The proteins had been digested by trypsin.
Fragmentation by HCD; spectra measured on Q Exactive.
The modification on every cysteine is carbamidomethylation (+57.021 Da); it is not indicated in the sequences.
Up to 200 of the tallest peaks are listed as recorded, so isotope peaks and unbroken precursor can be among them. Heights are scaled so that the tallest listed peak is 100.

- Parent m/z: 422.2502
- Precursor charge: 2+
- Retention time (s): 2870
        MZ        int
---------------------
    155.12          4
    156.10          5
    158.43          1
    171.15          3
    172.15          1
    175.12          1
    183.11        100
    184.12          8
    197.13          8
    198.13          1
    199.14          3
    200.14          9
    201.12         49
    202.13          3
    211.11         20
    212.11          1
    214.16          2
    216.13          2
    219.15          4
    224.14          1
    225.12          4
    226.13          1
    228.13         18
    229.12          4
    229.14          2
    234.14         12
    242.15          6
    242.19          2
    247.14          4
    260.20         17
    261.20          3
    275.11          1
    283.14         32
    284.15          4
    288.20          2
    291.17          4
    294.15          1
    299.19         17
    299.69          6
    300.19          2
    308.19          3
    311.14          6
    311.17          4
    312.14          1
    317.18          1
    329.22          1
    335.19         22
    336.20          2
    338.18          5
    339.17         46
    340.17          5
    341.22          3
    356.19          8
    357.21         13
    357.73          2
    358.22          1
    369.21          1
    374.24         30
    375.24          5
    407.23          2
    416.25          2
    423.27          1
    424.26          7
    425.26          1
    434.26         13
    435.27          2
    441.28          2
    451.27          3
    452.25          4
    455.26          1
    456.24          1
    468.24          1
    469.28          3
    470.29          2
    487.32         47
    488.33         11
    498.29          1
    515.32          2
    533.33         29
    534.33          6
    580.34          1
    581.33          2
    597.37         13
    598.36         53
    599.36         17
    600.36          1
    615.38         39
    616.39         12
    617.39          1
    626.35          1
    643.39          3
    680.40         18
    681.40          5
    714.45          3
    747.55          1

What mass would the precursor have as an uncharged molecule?
842.486 Da [(m/z − 1.00728) × 2].

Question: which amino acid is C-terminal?
Lysine (K)

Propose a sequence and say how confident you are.
EVQLNIK
Assignment confidence: 0.99

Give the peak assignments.
- y5-NH3, 598.36
- a2, 201.12
- y4, 487.32
- b3-H2O, 339.17
- y5, 615.38
- y3, 374.24
- b2-H2O, 211.11
- VQ internal, 228.13
- y5-NH3 isotope, 599.36
- y2, 260.20
- y3-NH3, 357.21
- y5 isotope, 616.39
- y4 isotope, 488.33
- VQ-CO internal, 200.14
- QLN internal, 356.19
- QL internal, 242.15
- b3-H2O isotope, 340.17
- y3 isotope, 375.24
- b4-H2O, 452.25
- b2, 229.12
- QLNI internal, 469.28
- VQL internal, 341.22
- a2 isotope, 202.13
- y6, 714.45
- y5 2+, 308.19
- y2 isotope, 261.20
- y2-H2O, 242.19
- QL-CO internal, 214.16
- VQ internal isotope, 229.14
- y6 2+, 357.73
- b2-H2O isotope, 212.11
- y5 2nd isotope, 617.39
- y3-NH3 isotope, 358.22
- VQLN internal, 455.26
- y5-NH3 2nd isotope, 600.36
Probably mixed in: YFVVTSK [z=2] - y2 234.14, b2 311.14, y3 335.19, y4 434.26, y5 533.33, y6 680.40